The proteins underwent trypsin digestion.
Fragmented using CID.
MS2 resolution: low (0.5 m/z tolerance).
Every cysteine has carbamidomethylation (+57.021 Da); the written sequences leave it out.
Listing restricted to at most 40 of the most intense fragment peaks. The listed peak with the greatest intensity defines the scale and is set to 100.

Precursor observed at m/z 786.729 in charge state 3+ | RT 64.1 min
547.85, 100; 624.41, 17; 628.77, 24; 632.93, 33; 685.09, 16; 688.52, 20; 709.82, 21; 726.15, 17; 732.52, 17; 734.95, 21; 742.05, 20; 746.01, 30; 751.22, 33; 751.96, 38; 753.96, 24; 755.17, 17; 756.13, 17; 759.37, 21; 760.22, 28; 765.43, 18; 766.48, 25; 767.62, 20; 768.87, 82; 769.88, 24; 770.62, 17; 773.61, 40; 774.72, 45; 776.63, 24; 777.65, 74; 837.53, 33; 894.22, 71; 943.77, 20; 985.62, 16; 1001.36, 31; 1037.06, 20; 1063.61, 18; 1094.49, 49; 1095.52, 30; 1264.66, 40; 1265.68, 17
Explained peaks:
m/z 1094.49: y9
m/z 547.85: y9(2+)
m/z 709.82: y12(2+) +PLL
m/z 773.61: y13(2+) +K
m/z 837.53: y14(2+) +Q
m/z 894.22: y15(2+) +I
m/z 943.77: y16(2+) +V
m/z 1001.36: y17(2+) +D
m/z 1264.66: b12
m/z 632.93: b12(2+)
m/z 1095.52: y9 13C
m/z 1265.68: b12 13C
Putative peptide: DGNADVIQKPLLPQFESAEMR (prob. 90%)
Modifications: none
Calculated mass: 2357.1685 Da
Share of listed intensity explained: 40%
Bond coverage: 7 of 20